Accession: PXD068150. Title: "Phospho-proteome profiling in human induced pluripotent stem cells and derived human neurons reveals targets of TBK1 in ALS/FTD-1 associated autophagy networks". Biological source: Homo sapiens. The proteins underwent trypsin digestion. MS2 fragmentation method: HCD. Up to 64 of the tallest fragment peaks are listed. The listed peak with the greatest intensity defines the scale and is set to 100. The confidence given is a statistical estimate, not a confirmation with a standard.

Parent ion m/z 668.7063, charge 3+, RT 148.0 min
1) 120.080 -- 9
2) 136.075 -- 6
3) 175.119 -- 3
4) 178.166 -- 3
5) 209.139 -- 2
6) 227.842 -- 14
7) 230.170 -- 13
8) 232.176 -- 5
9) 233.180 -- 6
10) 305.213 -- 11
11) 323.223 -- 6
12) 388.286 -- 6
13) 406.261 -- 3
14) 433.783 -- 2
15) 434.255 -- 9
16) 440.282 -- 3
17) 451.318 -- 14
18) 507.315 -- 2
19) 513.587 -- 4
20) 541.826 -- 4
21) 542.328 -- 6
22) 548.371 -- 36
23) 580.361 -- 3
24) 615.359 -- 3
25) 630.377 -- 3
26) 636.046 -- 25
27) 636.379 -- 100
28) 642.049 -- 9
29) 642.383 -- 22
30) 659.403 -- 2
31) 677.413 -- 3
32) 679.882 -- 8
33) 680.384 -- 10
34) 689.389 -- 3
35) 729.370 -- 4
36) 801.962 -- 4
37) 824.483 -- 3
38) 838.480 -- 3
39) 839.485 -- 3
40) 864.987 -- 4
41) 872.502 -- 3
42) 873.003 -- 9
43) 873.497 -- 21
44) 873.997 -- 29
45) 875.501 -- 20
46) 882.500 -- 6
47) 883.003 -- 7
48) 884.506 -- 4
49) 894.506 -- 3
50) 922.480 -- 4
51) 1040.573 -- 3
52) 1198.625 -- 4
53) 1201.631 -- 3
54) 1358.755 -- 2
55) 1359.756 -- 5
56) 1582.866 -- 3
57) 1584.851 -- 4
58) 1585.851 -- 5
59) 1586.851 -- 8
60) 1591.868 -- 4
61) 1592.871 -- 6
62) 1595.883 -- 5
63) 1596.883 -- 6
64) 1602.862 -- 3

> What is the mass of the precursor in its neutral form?
Applying (m/z − 1.00728) × 3 yields 2003.097 Da.

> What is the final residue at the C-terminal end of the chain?
K, lysine.

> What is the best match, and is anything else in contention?
[TMTpro]-EK[TMTpro]FS[Phospho]FEPK[TMTpro] [99%]

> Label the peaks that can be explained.
120.080 is imm. F, 305.213 is tag ion, 406.261 is a_1, 433.783 is b_2²⁺, 434.255 is b_1, 451.318 is y_1, 507.315 is b_3²⁺, 541.826 is b_4-H3PO4²⁺, 542.328 is b_4-H3PO4²⁺+i, 548.371 is y_2, 615.359 is b_5-H3PO4²⁺, 636.046 is precursor-H3PO4³⁺, 659.403 is y_3-H2O, 677.413 is y_3, 679.882 is b_6-H3PO4²⁺, 680.384 is b_6-H3PO4²⁺+i, 824.483 is y_4, 1040.573 is y_6-H3PO4, 1358.755 is b_6-H3PO4